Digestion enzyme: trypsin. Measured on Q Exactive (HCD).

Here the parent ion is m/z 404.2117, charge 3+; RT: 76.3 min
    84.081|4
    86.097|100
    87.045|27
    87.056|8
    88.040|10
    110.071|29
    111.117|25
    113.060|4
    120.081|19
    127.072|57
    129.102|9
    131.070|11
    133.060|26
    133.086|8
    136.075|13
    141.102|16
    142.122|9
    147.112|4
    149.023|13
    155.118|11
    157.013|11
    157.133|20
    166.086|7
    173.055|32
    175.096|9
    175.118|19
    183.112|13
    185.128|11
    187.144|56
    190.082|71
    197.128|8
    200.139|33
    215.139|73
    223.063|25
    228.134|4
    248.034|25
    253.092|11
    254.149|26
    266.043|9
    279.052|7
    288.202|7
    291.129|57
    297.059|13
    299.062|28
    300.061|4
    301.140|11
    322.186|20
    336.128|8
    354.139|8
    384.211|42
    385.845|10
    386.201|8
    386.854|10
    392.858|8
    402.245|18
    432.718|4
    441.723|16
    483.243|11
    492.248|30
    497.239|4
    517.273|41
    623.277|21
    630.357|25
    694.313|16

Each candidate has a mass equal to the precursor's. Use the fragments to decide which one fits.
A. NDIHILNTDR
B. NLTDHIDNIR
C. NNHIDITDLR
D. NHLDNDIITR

The peptide is NLTDHIDNIR (B).

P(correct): 99%
Assigned peaks:
- imm(L/I), 86.097
- a1, 87.056
- imm(D), 88.040
- imm(H), 110.071
- y1, 175.118
- a2, 200.139
- b2, 228.134
- y2, 288.202
- internal TDH-H2O, 336.128
- internal TDH, 354.139
- y6++, 384.211
- y3, 402.245
- y7-H2O++, 432.718
- y7++, 441.723
- y8-H2O++, 483.243
- y8++, 492.248
- y4, 517.273
- y5, 630.357